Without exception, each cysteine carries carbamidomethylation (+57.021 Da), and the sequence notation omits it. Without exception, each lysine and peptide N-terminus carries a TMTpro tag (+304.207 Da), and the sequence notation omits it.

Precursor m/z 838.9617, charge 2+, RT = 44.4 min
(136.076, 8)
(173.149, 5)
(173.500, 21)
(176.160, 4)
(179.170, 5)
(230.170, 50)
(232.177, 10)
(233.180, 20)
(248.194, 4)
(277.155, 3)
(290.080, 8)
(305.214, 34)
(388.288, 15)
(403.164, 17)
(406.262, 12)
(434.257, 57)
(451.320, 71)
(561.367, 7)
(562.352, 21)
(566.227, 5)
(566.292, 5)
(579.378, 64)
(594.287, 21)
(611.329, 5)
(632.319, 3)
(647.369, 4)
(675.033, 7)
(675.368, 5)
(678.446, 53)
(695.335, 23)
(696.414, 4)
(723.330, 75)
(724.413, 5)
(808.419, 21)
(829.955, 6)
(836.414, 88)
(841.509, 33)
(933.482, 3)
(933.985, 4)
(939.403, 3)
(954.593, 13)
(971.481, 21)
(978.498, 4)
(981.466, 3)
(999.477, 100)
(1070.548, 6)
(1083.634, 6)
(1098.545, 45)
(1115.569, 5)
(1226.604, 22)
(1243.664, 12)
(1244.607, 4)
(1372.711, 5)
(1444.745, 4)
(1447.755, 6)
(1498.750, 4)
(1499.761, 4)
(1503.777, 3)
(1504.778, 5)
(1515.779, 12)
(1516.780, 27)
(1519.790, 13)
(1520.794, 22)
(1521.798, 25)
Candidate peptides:
#1 ECELYVQK [99%]
Modified residues: only the fixed ones; Molecular formula: C62[13C]14H123N13[15N]4O22S; Calculated monoisotopic mass: 1675.9100 Da; Bond coverage: 7 of 7; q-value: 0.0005; Protein match: cAMP-dependent protein kinase type I-alpha regulatory subunit (Prkar1a, P09456); Location: 17-24; Taxon: Rattus norvegicus; Neutral mass: 1675.909 Da; Order taken from the database: none
Assigned peaks:
- 136.076: Imm-Y
- 277.155: LY internal
- 290.080: CE internal
- 305.214: tag ion
- 403.164: CEL internal
- 406.262: a1
- 434.257: b1
- 451.320: y1
- 561.367: y2-18
- 562.352: y2-17
- 566.227: CELY internal
- 566.292: a2
- 579.378: y2
- 594.287: b2
- 678.446: y3
- 695.335: a3
- 723.330: b3
- 808.419: a4
- 829.955: p-18^2
- 836.414: b4
- 841.509: y4
- 954.593: y5
- 971.481: a5
- 981.466: b5-18
- 999.477: b5
- 1070.548: a6
- 1083.634: y6
- 1098.545: b6
- 1226.604: b7
- 1243.664: y7

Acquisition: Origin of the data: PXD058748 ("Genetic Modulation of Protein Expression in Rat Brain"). The biological source of the sample is Rattus norvegicus. Conditions of this sample: material: whole brain. The digestion used trypsin. Fragment spectra were generated by HCD and measured on Orbitrap Fusion.